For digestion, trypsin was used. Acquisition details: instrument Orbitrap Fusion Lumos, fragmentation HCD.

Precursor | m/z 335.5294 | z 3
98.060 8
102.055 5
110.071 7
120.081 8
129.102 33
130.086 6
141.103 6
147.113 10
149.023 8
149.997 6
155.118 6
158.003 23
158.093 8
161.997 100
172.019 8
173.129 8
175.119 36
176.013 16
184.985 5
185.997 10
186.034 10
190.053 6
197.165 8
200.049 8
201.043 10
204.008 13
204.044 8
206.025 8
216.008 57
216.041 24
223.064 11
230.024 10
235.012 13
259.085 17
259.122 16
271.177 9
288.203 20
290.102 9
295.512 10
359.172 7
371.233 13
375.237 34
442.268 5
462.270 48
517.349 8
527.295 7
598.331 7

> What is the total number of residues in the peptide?
Length: 9 residues.

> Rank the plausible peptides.
1) KIEATSSLR (almost certain, 99%)

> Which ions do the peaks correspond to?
[(462.270, "y4"), (175.119, "y1"), (375.237, "y3"), (288.203, "y2"), (371.233, "b3"), (271.177, "y2-NH3"), (158.093, "y1-NH3"), (102.055, "immonium E"), (442.268, "b4")]